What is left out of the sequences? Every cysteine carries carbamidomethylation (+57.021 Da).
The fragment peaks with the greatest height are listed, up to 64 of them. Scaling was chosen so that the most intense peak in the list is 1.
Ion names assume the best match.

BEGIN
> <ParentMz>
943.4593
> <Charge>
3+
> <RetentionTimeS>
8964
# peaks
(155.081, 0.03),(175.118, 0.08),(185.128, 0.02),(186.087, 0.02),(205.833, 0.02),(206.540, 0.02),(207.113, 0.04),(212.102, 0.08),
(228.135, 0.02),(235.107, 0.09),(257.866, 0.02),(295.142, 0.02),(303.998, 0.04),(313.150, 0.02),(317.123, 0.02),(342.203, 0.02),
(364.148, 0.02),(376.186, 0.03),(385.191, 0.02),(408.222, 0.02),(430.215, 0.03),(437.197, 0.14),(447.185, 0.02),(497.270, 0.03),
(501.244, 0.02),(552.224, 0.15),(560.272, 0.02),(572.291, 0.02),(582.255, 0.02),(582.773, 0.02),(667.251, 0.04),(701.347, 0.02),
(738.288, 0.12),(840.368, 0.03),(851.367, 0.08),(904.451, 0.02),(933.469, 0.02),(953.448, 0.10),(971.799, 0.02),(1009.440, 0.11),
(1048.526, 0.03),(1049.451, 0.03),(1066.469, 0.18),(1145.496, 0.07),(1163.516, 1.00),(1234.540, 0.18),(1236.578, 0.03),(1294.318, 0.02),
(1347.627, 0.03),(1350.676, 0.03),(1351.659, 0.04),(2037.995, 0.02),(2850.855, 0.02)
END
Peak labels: 175.118 -> y1, 437.197 -> y3, 552.224 -> y4, 667.251 -> y5, 738.288 -> y6, 851.367 -> y7, 1009.440 -> y9, 1066.469 -> y10, 1163.516 -> y11, 582.255 -> y11^2+, 1234.540 -> y12, 1347.627 -> y13, 235.107 -> b2, 364.148 -> b3, 840.368 -> b7, 953.448 -> b8, 1350.676 -> b13, 1049.451 -> y10-NH3, 1145.496 -> y11-H2O, 447.185 -> b4-H2O, 560.272 -> b5-H2O, 1048.526 -> b9-H2O, 207.113 -> a2, 155.081 -> internal PG, 185.128 -> internal LA, 186.087 -> internal AGG, 212.102 -> internal PGG, 228.135 -> internal VAG, 313.150 -> internal PGGT, 342.203 -> internal DIL, 376.186 -> internal LFD, 497.270 -> internal PGGTLA
Ranking:
1. YAETLFDILVAGGMLAPGGTLADDMMR - 99%
PTMs: none
Precursor error: -1.2 ppm
Bonds covered: 16 of 26
From protein: eIF5-mimic protein 2 (BZW1, Q7L1Q6)
Measured neutral mass: 2827.356 Da
Stretches of unproven order: Y1-A2, T4-D7, L9-G13, G19-T20

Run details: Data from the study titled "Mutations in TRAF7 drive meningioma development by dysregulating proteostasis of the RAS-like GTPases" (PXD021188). The biological material was derived from Homo sapiens. Recorded for this sample: material: primary meningeal cells; extract: tryptic digest, total proteome. Proteolytic enzyme: trypsin. Acquisition instrument: Q Exactive HF.